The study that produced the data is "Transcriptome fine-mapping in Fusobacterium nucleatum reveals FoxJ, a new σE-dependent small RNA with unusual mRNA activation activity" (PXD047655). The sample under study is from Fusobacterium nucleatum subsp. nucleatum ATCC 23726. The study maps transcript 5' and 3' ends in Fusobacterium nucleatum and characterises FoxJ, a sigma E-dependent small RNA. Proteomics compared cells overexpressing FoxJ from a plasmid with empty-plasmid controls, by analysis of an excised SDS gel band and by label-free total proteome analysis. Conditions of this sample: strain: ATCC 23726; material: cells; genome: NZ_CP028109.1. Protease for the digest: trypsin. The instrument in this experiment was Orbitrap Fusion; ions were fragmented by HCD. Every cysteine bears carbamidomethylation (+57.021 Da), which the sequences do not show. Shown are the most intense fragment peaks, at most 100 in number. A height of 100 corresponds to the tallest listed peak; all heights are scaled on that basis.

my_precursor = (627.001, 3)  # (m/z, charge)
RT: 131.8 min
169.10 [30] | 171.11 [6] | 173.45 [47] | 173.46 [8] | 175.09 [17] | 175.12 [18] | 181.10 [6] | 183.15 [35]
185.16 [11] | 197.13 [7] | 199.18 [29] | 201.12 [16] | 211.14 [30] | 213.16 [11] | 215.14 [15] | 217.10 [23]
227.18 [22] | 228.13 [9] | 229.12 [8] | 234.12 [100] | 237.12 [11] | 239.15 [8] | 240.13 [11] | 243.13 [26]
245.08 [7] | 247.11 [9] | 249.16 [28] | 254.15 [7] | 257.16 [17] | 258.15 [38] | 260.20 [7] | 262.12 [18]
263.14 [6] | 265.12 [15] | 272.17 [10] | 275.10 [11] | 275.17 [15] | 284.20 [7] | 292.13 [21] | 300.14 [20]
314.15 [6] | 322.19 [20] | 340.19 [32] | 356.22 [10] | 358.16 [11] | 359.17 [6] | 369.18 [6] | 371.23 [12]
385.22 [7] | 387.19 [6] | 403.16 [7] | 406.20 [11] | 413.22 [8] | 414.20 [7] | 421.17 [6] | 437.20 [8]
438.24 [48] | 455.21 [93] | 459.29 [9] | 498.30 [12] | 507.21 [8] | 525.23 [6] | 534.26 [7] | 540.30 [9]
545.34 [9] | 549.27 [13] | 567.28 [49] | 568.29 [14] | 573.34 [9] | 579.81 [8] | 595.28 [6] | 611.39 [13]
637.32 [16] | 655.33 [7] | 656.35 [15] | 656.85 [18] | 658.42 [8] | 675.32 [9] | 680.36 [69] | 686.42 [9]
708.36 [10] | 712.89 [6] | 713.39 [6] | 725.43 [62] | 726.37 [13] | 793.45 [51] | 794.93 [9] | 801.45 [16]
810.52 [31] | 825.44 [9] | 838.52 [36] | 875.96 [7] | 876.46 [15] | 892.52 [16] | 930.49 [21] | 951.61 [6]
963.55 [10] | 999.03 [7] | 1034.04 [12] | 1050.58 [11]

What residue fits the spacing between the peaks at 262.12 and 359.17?
Spacing 97.05 -> proline (P), residue mass 97.05.

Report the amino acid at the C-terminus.
Lysine, i.e. K.

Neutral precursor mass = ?
The calculation (m/z − 1.00728) × 3 returns 1877.981 Da.

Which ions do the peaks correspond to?
a2 (234.12), int. PLED (455.21), y5 (680.36), y6 (793.45), y4 (567.28), y3 (438.24), y2-NH3 (258.15), int. PLE (340.19), b2 (262.12), y2-H2O (257.16), y7 (892.52), y2 (275.17), y4-H2O (549.27), int. LSAV (371.23), y9 (1050.58), int. LED (358.16), int. IEY (406.20), y8 (963.55), int. LIE (356.22), y10-H2O++ (573.34), int. AVL (284.20), int. PLEDLS (655.33), int. IEYQ (534.26), int. EYQ-H2O (403.16), b3 (359.17), int. EYQ (421.17), int. DLSA (387.19)

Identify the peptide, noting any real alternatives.
#1 NFPLEDLSAVLIEYQK (99%)

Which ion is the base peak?
m/z 234.12 is a2: the first 2 residues (NF), charge 1+, minus CO.

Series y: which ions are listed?
y2, y3, y4, y5, y6, y7, y8 and y9.

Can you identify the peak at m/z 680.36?
Peak at m/z 680.36, assigned y5: the last 5 residues (IEYQK), charge 1+.

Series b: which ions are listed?
b2 and b3.